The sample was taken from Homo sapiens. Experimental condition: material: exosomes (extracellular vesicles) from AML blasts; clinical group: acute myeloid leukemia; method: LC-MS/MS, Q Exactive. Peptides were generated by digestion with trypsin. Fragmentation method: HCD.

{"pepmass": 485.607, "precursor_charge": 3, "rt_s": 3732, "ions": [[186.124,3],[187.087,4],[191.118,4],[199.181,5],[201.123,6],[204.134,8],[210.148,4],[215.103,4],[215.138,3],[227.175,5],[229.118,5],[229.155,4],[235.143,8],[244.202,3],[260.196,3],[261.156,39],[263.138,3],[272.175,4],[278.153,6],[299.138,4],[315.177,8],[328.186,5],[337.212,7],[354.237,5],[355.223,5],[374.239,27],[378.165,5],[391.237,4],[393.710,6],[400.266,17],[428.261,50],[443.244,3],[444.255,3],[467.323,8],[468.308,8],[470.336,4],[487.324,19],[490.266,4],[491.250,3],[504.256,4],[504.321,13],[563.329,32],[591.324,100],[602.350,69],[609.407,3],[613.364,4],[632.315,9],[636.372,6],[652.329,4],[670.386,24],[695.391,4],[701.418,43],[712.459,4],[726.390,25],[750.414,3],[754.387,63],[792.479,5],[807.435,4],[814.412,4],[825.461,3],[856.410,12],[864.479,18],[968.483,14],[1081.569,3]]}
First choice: RSALYYVDLIGGK - high
Elemental formula: C67H107N17O19; Bond coverage: 9 of 12; Protein: Acylamino-acid-releasing enzyme (APEH, P13798); Protein positions: 279-291; Organism: Homo sapiens
Ion assignments: 204.134 [y_2], 261.156 [y_3], 374.239 [y_4], 487.324 [y_5], 602.350 [y_6], 701.418 [y_7], 864.479 [y_8], 315.177 [b_3], 428.261 [b_4], 591.324 [b_5], 754.387 [b_6], 968.483 [b_8], 1081.569 [b_9], 186.124 [y_2-H2O], 400.266 [a_4], 563.329 [a_5], 726.390 [a_6], 199.181 [internal LI-CO], 201.123 [internal DL-CO], 215.103 [internal VD], 227.175 [internal LI], 229.118 [internal DL], 235.143 [internal YV-CO], 263.138 [internal YV], 328.186 [internal VDL], 378.165 [internal YVD], 491.250 [internal YVDL]